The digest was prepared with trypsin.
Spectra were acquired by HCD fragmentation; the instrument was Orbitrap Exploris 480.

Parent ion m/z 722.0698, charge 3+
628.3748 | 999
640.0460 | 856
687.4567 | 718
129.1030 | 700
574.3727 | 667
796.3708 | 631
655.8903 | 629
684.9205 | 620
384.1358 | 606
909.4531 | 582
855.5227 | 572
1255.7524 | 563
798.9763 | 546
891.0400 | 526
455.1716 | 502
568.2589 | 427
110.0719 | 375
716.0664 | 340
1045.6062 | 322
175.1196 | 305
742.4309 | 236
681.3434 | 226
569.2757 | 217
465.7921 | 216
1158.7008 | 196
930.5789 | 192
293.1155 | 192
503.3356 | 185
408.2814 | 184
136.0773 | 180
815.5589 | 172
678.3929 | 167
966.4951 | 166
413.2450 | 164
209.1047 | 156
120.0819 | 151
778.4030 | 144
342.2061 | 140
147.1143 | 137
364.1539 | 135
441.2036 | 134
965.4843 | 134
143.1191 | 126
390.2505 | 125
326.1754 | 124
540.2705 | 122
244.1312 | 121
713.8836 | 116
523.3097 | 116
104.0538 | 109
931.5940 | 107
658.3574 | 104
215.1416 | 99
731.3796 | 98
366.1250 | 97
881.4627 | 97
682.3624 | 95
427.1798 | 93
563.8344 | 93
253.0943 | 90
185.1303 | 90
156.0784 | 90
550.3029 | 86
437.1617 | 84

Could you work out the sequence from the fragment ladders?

Precursor (3+) at m/z 722.0698: neutral mass 2163.188 Da.

y series, C-terminal end first, starting from the mass of water plus a proton (19.018):
y1 175.1196: +156.1018 = R
y3 390.2505: +215.1309 = a gap consistent with K + S
y4 503.3356: +113.0851 = L/I
y5 574.3727: +71.0371 = A
y6 687.4567: +113.0840 = L/I
y7 815.5589: +128.1022 = K
y8 930.5789: +115.0200 = D
y9 1045.6062: +115.0273 = D
y10 1158.7008: +113.0946 = L/I
y11 1255.7524: +97.0516 = P
Remaining mass between the last y ion and MH+: 908.44 = unidentified residues

Stepping through the b ions from the N-terminus, beginning from a proton (1.007):
b? 384.1358: +383.1285 = unidentified residues
b? 455.1716: +71.0358 = A
b? 568.2589: +113.0873 = L/I
b? 681.3434: +113.0845 = L/I
b? 796.3708: +115.0274 = D
b? 909.4531: +113.0823 = L/I

These steps get as far as [383.1285 Da]ALLDLPLDDKLAL[215.1309 Da]R, leaving the gaps open. Any L could be I.

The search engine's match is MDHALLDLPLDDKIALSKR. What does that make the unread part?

- MDH: calculated 383.126, observed 383.1285
- SK: calculated 215.127, observed 215.1309
Total: 2163.172 Da calculated, 2163.188 Da from the precursor.

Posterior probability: 99%
Identified fragments:
628.37 → y(11)++
640.05 → y(17)+++
687.46 → y(6)
574.37 → y(5)
796.37 → b(7)
684.92 → y(12)++
384.14 → b(3)
909.45 → b(8)
855.52 → y(15)++
1255.75 → y(11)
798.98 → y(14)++
891.04 → y(16)++
455.17 → b(4)
568.26 → b(5)
110.07 → immonium H
716.07 → precursor-H2O+++
1045.61 → y(9)
175.12 → y(1)
742.43 → y(13)++
681.34 → b(6)
465.79 → y(8)++
1158.70 → y(10)
930.58 → y(8)
503.34 → y(4)
408.28 → y(7)++
815.56 → y(7)
678.39 → y(18)+++
413.25 → int ALLD
209.10 → int HA
342.21 → int LLD
441.20 → int PLDD
390.25 → y(3)
326.18 → int DLP
244.13 → int DK
523.31 → y(9)++
104.05 → immonium M
366.13 → b(3)-H2O
881.46 → a(8)
427.18 → a(4)
253.09 → int DH
185.13 → int AL
437.16 → b(4)-H2O